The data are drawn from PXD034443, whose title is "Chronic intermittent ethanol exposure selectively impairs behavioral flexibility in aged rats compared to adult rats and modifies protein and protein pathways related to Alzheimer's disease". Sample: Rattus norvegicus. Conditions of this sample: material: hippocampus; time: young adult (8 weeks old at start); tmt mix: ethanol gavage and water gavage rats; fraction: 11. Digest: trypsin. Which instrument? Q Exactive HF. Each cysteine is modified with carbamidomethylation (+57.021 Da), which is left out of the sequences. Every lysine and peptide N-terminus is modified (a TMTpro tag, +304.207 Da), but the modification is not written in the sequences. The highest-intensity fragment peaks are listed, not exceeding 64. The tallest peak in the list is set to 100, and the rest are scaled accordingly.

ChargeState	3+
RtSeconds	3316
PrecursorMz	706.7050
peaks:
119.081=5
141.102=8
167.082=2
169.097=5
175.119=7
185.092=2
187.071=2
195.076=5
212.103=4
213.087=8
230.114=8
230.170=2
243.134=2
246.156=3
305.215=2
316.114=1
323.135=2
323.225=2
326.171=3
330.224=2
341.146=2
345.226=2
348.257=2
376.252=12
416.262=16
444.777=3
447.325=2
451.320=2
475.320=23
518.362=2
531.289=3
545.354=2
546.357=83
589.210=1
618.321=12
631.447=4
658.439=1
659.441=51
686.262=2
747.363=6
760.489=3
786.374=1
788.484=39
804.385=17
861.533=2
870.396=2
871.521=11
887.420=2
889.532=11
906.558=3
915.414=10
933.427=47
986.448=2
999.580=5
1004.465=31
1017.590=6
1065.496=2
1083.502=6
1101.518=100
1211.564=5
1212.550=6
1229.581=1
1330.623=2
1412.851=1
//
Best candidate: AVAIETQPAQ[Deamidated]GESDAVAR
Confidence: 0.99
Mods: deamidation on Q10
Chemical formula: C83[13C]7H149N23[15N]2O33
Calculated monoisotopic mass: 2117.0925 Da
Precursor error: +0.3 ppm
Backbone bonds with an ion: 17 of 17
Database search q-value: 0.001
Protein's organism: Rattus norvegicus
Fragment matches: 141.102 is internal PA-CO, 169.097 is internal PA, 175.119 is y1+, 187.071 is internal Q[Deamidated]G, 212.103 is internal TQ-H2O, 230.114 is internal TQ, 243.134 is internal IE, 246.156 is y2+, 305.215 is tag ion, 316.114 is internal Q[Deamidated]GE, 345.226 is y3+, 348.257 is a1+, 376.252 is b1+, 416.262 is y4+, 447.325 is a2+, 475.320 is b2+, 518.362 is a3+, 531.289 is y5+, 546.357 is b3+, 618.321 is y6+, 631.447 is a4+, 659.441 is b4+, 747.363 is y7+, 760.489 is a5+, 786.374 is y8-H2O+, 788.484 is b5+, 804.385 is y8+, 861.533 is a6+, 871.521 is b6-H2O+, 889.532 is b6+, 915.414 is y9-H2O+, 933.427 is y9+, 986.448 is y10-H2O+, 999.580 is b7-H2O+, 1004.465 is y10+, 1017.590 is b7+, 1083.502 is y11-H2O+, 1101.518 is y11+, 1211.564 is y12-H2O+, 1212.550 is y12-NH3+, 1229.581 is y12+, 1330.623 is y13+